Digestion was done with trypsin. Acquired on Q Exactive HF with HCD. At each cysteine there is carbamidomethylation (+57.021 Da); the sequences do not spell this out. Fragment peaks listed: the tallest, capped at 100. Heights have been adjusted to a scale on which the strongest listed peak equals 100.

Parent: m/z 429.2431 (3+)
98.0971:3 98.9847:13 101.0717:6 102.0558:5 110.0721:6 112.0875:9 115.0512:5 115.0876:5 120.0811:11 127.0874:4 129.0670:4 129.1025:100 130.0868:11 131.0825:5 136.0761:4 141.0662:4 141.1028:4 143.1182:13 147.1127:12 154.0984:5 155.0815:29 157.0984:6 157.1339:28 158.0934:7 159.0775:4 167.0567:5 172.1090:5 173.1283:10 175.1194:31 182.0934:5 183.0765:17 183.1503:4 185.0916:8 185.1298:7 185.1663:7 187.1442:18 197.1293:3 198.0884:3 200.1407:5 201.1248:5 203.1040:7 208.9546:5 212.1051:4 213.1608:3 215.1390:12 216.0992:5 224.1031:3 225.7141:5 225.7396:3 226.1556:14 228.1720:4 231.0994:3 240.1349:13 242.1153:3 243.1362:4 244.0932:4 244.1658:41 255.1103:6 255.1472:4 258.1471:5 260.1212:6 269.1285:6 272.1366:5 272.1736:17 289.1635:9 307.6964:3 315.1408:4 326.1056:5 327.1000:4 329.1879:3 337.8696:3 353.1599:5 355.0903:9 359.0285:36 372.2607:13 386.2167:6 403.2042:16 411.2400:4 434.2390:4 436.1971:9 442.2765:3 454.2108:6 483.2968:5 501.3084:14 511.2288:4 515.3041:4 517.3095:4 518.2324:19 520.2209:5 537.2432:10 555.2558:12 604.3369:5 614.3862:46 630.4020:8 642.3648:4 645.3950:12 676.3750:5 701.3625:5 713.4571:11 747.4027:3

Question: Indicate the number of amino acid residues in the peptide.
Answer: Residues: 13.

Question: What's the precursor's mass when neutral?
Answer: Computed: 1284.707 Da. Method: (m/z − 1.00728) × 3.

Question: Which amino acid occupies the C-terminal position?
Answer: K = lysine.

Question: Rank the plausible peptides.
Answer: QAGGGTTVLEKPK
Probability: 0.99
Runners-up: none close

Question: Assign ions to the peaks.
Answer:
ion	m/z
y1	147.1127
y2	244.1658
y3	372.2607
y4	501.3084
y5	614.3862
y5^2	307.6964
y6	713.4571
y10^2	515.3041
y1-H2O	129.1025
y1-NH3	130.0868
y2-H2O	226.1556
y4-H2O	483.2968
b2-H2O	182.0934
b2-NH3	183.0765
b5-H2O	353.1599
b6-H2O	454.2108
b7-H2O	555.2558
a1	101.0717
a2	172.1090
int. GGT-H2O	198.0884
int. GGT	216.0992
imm(E)	102.0558

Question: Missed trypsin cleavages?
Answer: Zero.

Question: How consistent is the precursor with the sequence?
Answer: m/z (calc) = 429.2419; error = +2.9 ppm.